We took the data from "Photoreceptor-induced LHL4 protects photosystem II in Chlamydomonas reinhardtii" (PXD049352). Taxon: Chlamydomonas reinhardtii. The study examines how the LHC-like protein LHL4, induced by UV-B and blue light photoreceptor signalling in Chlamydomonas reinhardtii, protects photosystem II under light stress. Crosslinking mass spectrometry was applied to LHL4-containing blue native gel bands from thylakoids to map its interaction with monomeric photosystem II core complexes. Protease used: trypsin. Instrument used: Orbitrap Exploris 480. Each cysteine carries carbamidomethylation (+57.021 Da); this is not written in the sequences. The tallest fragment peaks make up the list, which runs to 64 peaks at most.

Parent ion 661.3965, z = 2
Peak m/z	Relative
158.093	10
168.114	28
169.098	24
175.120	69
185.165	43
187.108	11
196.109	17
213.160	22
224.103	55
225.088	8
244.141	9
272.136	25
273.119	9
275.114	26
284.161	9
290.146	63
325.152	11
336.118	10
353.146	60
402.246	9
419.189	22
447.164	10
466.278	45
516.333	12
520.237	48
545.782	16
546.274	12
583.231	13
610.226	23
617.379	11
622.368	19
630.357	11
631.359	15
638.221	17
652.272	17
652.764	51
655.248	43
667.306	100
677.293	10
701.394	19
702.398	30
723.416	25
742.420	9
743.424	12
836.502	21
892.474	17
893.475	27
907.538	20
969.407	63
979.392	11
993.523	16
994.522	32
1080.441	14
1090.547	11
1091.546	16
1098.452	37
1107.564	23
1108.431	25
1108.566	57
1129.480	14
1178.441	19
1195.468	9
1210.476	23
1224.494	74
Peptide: VTTLALTGVPPPR
Confidence: fairly confident
Mods: none
Molecular formula: C60H104N16O17
Matched intensity: 13%
Bond coverage: 6 of 12
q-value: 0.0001
Protein: Thioredoxin domain-containing protein (CHLRE_13g586050v5, A0A2K3D0R0)
Organism: Chlamydomonas reinhardtii
Order not shown by the fragments: V1-L4, G8-V9
Marked peaks: y1 (175.120), y4 (466.278), y6 (622.368), y7 (723.416), y8 (836.502), y9 (907.538), y1-17 (158.093), b3-18 (284.161)